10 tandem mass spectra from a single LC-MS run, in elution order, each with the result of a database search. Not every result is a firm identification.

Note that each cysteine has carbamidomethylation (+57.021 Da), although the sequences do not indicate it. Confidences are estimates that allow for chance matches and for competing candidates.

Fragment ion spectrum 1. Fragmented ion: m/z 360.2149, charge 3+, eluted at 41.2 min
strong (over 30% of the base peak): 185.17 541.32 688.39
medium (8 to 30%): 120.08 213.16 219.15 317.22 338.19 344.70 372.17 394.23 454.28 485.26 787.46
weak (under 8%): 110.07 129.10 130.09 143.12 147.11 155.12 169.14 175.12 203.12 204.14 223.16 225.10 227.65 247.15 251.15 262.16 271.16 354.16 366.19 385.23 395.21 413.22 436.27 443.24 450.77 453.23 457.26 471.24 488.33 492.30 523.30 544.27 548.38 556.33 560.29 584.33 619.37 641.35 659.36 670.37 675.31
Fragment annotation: 147.11 y1; 204.14 y2; 317.22 y3; 688.39 y6; 344.70 y6^2; 129.10 y1-H2O; 130.09 y1-NH3; 670.37 y6-H2O
Assignment: IIYLEEIGK isolated at M+1 (0.80)

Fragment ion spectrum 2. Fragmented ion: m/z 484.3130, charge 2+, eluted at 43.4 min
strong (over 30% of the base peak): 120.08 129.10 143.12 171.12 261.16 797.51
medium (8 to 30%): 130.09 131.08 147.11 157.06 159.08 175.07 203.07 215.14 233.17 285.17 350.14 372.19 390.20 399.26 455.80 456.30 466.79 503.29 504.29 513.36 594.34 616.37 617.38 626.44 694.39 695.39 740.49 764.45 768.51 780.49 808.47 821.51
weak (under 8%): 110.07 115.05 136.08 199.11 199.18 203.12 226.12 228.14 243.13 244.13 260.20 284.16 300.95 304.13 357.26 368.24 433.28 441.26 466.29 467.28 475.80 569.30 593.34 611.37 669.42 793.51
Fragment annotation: 147.11 y1; 260.20 y2; 357.26 y3; 513.36 y4; 626.44 y5; 740.49 y6; 797.51 y7; 399.26 y7^2; 455.80 y8^2; 171.12 b2; 228.14 b3; 611.37 b6; 821.51 b8; 129.10 y1-H2O; 130.09 y1-NH3; 780.49 y7-NH3; 594.34 b6-NH3; 143.12 a2; 475.80 precursor-NH3^2; 441.26 int GNIR; 456.30 y8^2 isotope
Assignment: GLGNIRPLK (0.99)
Share of listed intensity explained: 42% | Order not shown by the fragments: none

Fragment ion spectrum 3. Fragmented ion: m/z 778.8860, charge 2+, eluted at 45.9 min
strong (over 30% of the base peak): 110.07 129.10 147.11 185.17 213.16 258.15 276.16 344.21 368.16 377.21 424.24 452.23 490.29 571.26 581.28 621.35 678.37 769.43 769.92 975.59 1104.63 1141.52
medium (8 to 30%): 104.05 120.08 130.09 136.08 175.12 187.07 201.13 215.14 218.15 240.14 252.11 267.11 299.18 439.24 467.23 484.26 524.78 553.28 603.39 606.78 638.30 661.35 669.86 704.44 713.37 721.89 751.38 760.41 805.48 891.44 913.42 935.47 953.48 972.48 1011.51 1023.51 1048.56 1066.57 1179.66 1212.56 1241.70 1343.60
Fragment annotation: 147.11 y1; 276.16 y2; 913.42 y7; 1141.52 y9; 571.26 y9^2; 1212.56 y10; 606.78 y10^2; 1343.60 y11; 213.16 b2; 344.21 b3; 129.10 y1-H2O; 130.09 y1-NH3; 258.15 y2-H2O; 185.17 a2; 104.05 Imm-M; 136.08 Imm-Y
Assignment: IVMAPMCQYSVEK isolated at M+1 (0.99)
Share of listed intensity explained: 36% | Source protein: NADH:flavin oxidoreductase/NADH oxidase (RAK27_05740, A0AAW9K340) | Order not shown by the fragments: I1-V2, P5-M6, C7-V11

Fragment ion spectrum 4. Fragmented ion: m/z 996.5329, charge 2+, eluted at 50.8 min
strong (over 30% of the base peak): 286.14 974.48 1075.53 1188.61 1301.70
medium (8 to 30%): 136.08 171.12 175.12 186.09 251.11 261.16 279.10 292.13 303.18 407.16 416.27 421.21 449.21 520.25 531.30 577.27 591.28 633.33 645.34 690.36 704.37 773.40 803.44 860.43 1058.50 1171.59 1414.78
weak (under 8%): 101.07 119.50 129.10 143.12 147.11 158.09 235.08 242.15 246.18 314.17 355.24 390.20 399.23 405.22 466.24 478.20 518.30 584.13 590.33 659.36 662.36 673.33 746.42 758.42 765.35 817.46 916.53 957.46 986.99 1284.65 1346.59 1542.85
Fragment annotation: 175.12 y1; 303.18 y2; 416.27 y3; 531.30 y4; 659.36 y5; 773.40 y6; 860.43 y7; 974.48 y8; 1075.53 y9; 1188.61 y10; 1301.70 y11; 1414.78 y12; 1542.85 y13; 171.12 b2; 286.14 b3; 449.21 b4; 577.27 b5; 690.36 b6; 803.44 b7; 916.53 b8; 158.09 y1-NH3; 957.46 y8-NH3; 1058.50 y9-NH3; 1171.59 y10-NH3; 673.33 b6-NH3; 143.12 a2; 421.21 a4; 662.36 a6; 242.15 int QL; 251.11 int DY-CO; 279.10 int DY; 292.13 int YQ; 355.24 int QLL; 405.22 int YQL; 407.16 int DYQ; 518.30 int YQLL; 520.25 int DYQL; 101.07 Imm-Q; 136.08 Imm-Y
Assignment: AVDYQLLITNSNQDIQR isolated at M+1 (0.99)
Share of listed intensity explained: 79% | Source protein: LacI family DNA-binding transcriptional regulator (RAK27_02510, A0AAW9K2I6) | Order not shown by the fragments: A1-V2

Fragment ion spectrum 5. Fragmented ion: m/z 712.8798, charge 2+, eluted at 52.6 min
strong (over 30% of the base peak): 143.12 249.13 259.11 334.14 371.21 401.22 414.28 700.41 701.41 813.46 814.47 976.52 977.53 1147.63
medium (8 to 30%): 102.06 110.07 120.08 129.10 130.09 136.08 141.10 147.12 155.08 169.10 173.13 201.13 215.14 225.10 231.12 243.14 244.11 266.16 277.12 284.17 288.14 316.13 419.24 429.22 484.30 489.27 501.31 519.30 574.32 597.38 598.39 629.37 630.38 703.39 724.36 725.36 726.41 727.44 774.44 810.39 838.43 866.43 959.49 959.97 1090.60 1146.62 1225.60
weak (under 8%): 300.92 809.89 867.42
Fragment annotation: 147.12 y1; 284.17 y2; 371.21 y3; 484.30 y4; 597.38 y5; 976.52 y8; 1146.62 y10; 277.12 b2; 334.14 b3; 129.10 y1-H2O; 130.09 y1-NH3; 266.16 y2-H2O; 959.49 y8-NH3; 259.11 b2-H2O; 316.13 b3-H2O; 429.22 b4-H2O; 102.06 a1; 249.13 a2; 110.07 Imm-H; 120.08 Imm-F; 136.08 Imm-Y; 598.39 y5 isotope; 977.53 y8 isotope; 1147.63 y10 isotope
Assignment: EFGIYSELLSHK isolated at M+2 (0.99)
Share of listed intensity explained: 48% | Source protein: GMP synthase [glutamine-hydrolyzing] (guaA, A0AAW9K3B7) | Order not shown by the fragments: E1-F2, Y5-E7

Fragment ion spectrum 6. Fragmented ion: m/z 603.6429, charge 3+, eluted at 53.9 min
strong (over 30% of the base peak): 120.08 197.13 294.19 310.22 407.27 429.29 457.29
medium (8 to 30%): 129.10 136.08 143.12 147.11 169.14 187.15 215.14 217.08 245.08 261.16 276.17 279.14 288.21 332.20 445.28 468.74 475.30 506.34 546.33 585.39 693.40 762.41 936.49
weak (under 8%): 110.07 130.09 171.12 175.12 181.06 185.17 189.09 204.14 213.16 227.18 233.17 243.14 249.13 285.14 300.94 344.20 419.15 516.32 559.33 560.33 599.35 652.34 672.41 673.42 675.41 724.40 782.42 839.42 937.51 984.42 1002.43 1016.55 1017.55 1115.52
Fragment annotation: 147.11 y1; 204.14 y2; 261.16 y3; 332.20 y4; 445.28 y5; 546.33 y6; 693.40 y7; 652.34 y13^2; 782.42 y15^2; 245.08 b2; 1002.43 b9; 1115.52 b10; 129.10 y1-H2O; 130.09 y1-NH3; 984.42 b9-H2O; 217.08 a2; 475.30 int LFTI; 110.07 Imm-H; 120.08 Imm-F
Assignment: DEIFHSESGLFTIAGGK isolated at M+1 (0.99)
Share of listed intensity explained: 24% | Source protein: Alpha-glycerophosphate oxidase (RAK27_15370, A0AAW9JXK7) | Order not shown by the fragments: D1-E2, I3-F4, H5-G9

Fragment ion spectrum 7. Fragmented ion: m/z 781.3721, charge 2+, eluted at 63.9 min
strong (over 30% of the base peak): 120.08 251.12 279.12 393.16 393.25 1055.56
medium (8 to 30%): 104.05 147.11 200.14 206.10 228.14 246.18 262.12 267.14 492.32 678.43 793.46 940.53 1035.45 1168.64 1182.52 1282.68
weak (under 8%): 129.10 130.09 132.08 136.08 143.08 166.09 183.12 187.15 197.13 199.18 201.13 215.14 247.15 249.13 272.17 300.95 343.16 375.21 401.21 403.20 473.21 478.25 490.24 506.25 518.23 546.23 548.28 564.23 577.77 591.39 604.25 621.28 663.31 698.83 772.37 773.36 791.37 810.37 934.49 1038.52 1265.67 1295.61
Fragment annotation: 166.09 y1; 267.14 y2; 143.08 b2; 791.37 b8; 1035.45 b10; 518.23 b10^2; 1182.52 b11; 1295.61 b12; 698.83 b13^2; 249.13 y2-H2O; 773.36 b8-H2O; 772.37 precursor-H2O^2; 120.08 Imm-F
Assignment: AADPLHDAEDFLTF (0.80)

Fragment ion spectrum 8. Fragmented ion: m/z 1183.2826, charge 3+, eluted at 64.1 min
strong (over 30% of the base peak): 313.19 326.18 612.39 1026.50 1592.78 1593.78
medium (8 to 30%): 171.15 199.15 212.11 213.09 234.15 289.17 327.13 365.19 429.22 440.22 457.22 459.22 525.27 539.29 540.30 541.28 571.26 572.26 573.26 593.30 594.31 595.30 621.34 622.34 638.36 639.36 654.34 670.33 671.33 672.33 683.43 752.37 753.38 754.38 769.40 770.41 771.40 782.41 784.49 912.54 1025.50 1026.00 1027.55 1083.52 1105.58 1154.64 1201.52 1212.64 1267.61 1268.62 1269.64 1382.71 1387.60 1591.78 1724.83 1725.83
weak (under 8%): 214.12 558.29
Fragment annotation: 289.17 y2; 612.39 y5; 683.43 y6; 784.49 y7; 912.54 y9; 1154.64 y12; 1269.64 y13; 1382.71 y14; 1212.64 y24^2; 540.30 y11-H2O^2; 1105.58 b9-H2O; 365.19 a3
Assignment: YTQFLQQTIPSDLAGIQ[+0.9840]VCLDGANGATAPLLNR isolated at M+1 (0.50); alternatively YTQFLQQTIPSDLAGIQVCLDGAN[+0.9840]GATAPLLNR isolated at M+1 (0.25)

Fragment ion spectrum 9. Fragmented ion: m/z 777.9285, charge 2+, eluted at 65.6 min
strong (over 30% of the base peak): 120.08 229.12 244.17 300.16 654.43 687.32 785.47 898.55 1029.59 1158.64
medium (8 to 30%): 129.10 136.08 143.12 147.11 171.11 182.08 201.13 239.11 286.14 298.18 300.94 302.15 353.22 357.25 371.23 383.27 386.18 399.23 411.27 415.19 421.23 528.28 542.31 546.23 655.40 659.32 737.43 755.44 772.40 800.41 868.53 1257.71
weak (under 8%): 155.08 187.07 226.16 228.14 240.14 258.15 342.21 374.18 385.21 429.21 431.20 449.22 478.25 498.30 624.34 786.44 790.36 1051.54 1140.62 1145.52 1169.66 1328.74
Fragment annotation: 182.08 y1; 239.11 y2; 386.18 y3; 687.32 y6; 800.41 y7; 258.15 b2; 755.44 b7; 868.53 b8; 1169.66 b11; 240.14 b2-H2O; 624.34 b6-H2O; 737.43 b7-H2O; 120.08 Imm-F; 136.08 Imm-Y
Assignment: EKDGIVIIPGFFGY (0.80)

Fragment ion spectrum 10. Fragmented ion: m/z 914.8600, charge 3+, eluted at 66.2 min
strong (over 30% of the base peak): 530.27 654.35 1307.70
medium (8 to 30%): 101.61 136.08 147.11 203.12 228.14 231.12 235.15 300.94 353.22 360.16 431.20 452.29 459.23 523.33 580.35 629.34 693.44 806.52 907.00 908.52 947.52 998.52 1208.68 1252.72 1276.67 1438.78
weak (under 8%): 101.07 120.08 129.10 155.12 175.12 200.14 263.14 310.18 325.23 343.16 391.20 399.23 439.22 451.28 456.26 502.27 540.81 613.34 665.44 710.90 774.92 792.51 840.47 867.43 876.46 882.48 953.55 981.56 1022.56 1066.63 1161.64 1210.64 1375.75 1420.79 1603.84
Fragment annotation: 147.11 y1; 310.18 y2; 908.52 y8; 1022.56 y9; 1210.64 y11; 1307.70 y12; 654.35 y12^2; 1420.79 y13; 710.90 y13^2; 231.12 b2; 360.16 b3; 459.23 b4; 530.27 b5; 629.34 b6; 882.48 b9; 981.56 b10; 1208.68 b13; 129.10 y1-H2O; 203.12 a2; 502.27 a5; 228.14 int VAG; 353.22 int VPVG; 399.23 int EVAV; 452.29 int PVGVV; 523.33 int PVGVVA; 136.08 Imm-Y
Assignment: VMEVAVPVGVVAGLIPSTNPTSTVIYK isolated at M+1 (0.99)
Share of listed intensity explained: 57% | Source protein: Acetaldehyde dehydrogenase (Acetylating) (RAK27_04075, A0AAW9K6A1) | Order not shown by the fragments: V1-M2, P7-G9, V11-G13, S17-T18, P20-I25

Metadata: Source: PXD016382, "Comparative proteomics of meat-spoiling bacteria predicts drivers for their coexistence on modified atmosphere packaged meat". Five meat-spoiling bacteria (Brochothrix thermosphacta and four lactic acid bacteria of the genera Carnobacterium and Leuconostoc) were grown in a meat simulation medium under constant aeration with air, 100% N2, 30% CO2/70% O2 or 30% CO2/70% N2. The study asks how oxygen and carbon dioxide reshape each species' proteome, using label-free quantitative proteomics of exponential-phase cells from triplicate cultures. Proteins were subjected to digestion with trypsin. Acquisition: HCD on Q Exactive HF-X.